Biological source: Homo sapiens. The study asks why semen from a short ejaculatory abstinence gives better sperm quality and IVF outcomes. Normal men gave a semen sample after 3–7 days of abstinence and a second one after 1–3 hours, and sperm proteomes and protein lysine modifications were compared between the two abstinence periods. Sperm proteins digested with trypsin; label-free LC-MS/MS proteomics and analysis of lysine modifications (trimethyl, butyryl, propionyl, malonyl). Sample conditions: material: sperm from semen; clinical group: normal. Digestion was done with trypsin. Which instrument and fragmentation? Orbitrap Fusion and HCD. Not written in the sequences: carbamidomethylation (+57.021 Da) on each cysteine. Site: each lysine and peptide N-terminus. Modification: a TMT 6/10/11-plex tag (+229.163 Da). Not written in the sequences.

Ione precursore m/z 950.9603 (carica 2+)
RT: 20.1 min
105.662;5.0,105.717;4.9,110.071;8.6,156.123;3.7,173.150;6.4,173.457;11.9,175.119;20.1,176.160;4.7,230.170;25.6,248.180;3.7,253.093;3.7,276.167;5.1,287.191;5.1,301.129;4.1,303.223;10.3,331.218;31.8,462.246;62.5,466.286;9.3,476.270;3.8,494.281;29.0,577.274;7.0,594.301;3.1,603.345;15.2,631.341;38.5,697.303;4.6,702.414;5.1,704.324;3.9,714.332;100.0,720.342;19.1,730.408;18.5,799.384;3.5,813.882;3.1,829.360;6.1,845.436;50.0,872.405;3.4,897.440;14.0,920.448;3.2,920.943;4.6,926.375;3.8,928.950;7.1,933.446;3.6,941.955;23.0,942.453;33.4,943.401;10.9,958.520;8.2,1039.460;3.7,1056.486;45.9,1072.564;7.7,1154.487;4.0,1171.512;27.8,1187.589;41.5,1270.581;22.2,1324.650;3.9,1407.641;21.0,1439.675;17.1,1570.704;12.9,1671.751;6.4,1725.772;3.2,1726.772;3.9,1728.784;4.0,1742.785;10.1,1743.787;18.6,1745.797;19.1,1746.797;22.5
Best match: TYHVDINDHDWTR, 99%
Formula: C81[13C]4H122N23[15N]O26; Monoisotopic mass: 1899.9067 Da; Mass error: -0.3 ppm; Cleavages seen: 12 of 12; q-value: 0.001; From protein: Semenogelin-2 (SEMG2, Q02383); Position in protein: 68-80; Cleavage: one end was not made by the enzyme
Marked peaks: imm. H = 110.071 | y1 = 175.119 | tag ion = 230.170 | int(DH) = 253.093 | y2 = 276.167 | int(YH) = 301.129 | a1 = 303.223 | b1 = 331.218 | y3 = 462.246 | a2 = 466.286 | b2-H2O = 476.270 | b2 = 494.281 | y4 = 577.274 | b8^2 = 594.301 | a3 = 603.345 | b3 = 631.341 | y5-NH3 = 697.303 | a4 = 702.414 | y11^2 = 704.324 | y5 = 714.332 | b10^2 = 720.342 | b4 = 730.408 | y6 = 829.360 | b5 = 845.436 | y7-NH3 = 926.375 | prec-H2O^2 = 941.955 | prec-NH3^2 = 942.453 | y7 = 943.401 | b6 = 958.520 | y8-NH3 = 1039.460 | y8 = 1056.486 | b7 = 1072.564 | y9-NH3 = 1154.487 | y9 = 1171.512 | b8 = 1187.589 | y10 = 1270.581 | b9 = 1324.650 | y11 = 1407.641 | b10 = 1439.675 | y12 = 1570.704